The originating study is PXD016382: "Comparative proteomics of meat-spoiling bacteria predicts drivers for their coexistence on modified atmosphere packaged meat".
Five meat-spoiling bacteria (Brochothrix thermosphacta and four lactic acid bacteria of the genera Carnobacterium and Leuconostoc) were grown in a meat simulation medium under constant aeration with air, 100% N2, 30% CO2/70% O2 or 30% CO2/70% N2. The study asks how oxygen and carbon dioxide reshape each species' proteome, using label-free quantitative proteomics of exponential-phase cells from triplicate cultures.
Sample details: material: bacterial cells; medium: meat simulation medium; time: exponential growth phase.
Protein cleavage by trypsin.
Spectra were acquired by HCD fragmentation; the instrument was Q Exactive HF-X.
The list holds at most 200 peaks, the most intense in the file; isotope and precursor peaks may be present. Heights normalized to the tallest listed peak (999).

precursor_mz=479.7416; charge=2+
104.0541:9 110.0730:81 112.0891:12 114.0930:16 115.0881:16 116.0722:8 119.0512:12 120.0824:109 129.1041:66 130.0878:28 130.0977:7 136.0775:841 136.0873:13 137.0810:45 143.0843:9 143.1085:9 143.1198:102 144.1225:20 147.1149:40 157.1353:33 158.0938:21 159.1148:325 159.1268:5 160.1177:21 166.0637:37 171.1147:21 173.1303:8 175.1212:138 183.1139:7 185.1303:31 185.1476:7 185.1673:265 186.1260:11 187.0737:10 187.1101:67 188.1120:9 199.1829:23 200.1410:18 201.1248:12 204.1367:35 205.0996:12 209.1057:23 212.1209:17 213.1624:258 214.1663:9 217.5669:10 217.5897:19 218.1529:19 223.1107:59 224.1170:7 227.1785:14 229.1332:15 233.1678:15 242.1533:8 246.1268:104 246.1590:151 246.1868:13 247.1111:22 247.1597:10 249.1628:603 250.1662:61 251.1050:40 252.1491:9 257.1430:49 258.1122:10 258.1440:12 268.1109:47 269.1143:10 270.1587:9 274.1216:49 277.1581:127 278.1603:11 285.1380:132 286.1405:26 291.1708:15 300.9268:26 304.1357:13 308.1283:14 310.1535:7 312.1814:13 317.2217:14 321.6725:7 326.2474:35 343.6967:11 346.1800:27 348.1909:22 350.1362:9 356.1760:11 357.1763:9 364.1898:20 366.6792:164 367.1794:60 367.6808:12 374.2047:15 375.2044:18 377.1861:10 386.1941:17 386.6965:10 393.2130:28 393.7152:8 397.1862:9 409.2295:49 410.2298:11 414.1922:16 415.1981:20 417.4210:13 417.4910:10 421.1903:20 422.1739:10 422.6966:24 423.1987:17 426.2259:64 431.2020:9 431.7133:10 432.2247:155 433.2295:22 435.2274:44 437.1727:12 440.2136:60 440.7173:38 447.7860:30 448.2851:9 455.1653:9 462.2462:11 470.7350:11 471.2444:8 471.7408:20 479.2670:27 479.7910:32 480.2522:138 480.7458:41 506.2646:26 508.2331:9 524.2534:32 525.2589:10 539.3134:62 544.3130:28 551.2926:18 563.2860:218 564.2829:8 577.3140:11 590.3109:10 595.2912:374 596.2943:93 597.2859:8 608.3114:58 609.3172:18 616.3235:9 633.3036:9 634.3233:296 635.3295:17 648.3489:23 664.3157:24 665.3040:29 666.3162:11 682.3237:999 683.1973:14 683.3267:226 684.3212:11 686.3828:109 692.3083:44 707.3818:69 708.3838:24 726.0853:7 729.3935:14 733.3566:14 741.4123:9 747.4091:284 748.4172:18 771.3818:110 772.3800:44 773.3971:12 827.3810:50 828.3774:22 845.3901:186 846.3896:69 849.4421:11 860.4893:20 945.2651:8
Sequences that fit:
  LYSYGEAR (99%)
Elemental formula: C43H63N11O14
Theoretical neutral mass: 957.4556 Da
Explained intensity: 46%
Residues whose order the peaks leave open: none
Peak labels:
ion	m/z
y1	175.1212
y2	246.1590
y3	375.2044
y4	432.2247
y5	595.2912
y6	682.3237
y7	845.3901
b2	277.1581
b3	364.1898
y1-17	158.0938
y2-17	229.1332
y4-17	415.1981
y6-18	664.3157
y7-18	827.3810
y7-18^2	414.1922
b3-18	346.1800
a2	249.1628
precursor-18^2	470.7350
int GE	187.0737
int YS-28	223.1107
int YS	251.1050
int GEA	258.1122
int SYG	308.1283
int YGE	350.1362
int SYGE	437.1727
immonium R-17	112.0891
immonium Y	136.0775
immonium Y 13C	137.0810
y2 13C	247.1597
a2 13C	250.1662
b2 13C	278.1603
y4 13C	433.2295
y5 13C	596.2943
y6 13C	683.3267
y7-18 13C	828.3774
y7 13C	846.3896
Probable co-eluting peptide: VLIAGASGSGK, charge 2, m/z 480.29; its peaks: y1 147.1149, y2 204.1367, b2 213.1624, y3 291.1708, b3 326.2474, y4 348.1909, y5 435.2274, y6 506.2646, y7 563.2860, y8 634.3233, y9 747.4091, y10 860.4893